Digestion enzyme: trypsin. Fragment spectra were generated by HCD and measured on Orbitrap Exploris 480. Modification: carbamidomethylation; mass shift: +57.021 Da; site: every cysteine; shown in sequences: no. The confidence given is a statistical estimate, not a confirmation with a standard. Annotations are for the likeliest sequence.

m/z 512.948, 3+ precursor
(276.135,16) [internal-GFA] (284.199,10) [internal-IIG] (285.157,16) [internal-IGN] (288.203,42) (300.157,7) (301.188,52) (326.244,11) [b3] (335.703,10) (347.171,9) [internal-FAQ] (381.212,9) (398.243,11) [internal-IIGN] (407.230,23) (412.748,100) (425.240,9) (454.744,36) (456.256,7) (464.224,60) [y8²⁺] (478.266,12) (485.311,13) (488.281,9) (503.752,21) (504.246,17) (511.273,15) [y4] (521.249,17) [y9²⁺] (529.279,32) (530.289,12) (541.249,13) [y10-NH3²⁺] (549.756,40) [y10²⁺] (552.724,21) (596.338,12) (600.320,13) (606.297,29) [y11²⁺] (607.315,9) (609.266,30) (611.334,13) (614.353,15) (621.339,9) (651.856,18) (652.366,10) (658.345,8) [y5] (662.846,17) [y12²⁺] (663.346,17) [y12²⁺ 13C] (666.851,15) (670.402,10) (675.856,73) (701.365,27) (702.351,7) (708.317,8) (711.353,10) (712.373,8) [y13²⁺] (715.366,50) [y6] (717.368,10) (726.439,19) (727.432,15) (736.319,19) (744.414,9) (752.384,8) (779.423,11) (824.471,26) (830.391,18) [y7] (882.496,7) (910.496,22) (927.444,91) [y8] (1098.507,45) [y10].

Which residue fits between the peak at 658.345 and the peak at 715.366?
For a gap of 57.021, the match is glycine (G), with residue mass 57.021.

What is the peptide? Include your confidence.
IVIIGNPDGFAQHR (prob. 99%)

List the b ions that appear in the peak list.
b3.

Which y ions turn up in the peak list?
y4, y5, y6, y7, y8, y9, y10, y11, y12 and y13.

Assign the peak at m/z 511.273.
The peak at m/z 511.273 is y4: the last 4 residues (AQHR), charge 1+.

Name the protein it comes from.
Response regulator FrzS (frzS, Q1D4U9), residues 80 to 93.